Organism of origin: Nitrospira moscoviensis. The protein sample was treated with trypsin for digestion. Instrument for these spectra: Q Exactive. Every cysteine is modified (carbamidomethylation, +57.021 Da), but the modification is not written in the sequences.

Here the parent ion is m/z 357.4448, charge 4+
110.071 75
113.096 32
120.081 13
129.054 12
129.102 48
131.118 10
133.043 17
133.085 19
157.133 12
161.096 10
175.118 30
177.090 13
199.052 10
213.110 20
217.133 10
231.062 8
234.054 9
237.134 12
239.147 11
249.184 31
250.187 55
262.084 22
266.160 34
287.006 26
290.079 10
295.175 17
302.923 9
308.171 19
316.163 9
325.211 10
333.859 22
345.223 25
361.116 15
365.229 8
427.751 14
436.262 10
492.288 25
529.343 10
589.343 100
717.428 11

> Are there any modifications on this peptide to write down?
No.

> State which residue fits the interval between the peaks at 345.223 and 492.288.
The gap comes to 147.065. The residue that fits is phenylalanine (F), residue mass 147.068.

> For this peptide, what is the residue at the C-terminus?
It is arginine (R).

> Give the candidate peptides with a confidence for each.
LCEAVHKPFAVR 0.99

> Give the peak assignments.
[(110.071, "imm(H)"), (120.081, "imm(F)"), (133.043, "imm(C(cam))"), (175.118, "y1"), (295.175, "y5^2+"), (308.171, "int(AVH)"), (316.163, "int(PFA)"), (345.223, "y3"), (361.116, "int(CEA)"), (365.229, "int(VHK)"), (427.751, "y7^2+"), (436.262, "int(AVHK)"), (492.288, "y4"), (589.343, "y5")]

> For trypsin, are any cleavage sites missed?
Count: 0.

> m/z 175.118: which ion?
Peak m/z 175.118 -> y1: the last residue (R), charge 1+.

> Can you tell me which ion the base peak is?
At m/z 589.343: y5, corresponding to the last 5 residues (PFAVR), charge 1+.